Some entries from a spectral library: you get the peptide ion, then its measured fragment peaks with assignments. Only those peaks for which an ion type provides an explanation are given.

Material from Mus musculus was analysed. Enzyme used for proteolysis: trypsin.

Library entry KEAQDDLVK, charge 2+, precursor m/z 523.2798
101.108 7 a1
129.102 100 y1-H2O
130.086 30 y1-NH3
147.113 59 y1
240.134 13 b2-H2O
246.182 12 y2
258.145 6 b2
359.262 7 y3
474.294 4 y4
514.766 17 precursor-NH3 2+
572.270 5 b5
589.317 5 y5
670.274 4 b6-NH3
687.293 15 b6
788.415 33 y7
800.385 11 b7
899.450 15 b8
917.453 30 y8
Estimated confidence: 99%

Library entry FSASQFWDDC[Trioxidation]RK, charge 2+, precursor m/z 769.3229
101.071 36 imm Q
120.081 78 imm F
129.102 69 y1-H2O
130.086 35 y1-NH3
147.113 72 y1
207.113 26 a2
217.098 51 b2-H2O
235.107 27 b2
288.134 38 b3-H2O
303.214 35 y2
375.166 14 b4-H2O
454.207 73 y3
569.235 37 y4
684.260 89 y5
870.338 100 y6
1017.407 70 y7
1128.438 22 y8-NH3
1232.508 15 y9
Estimated confidence: 90%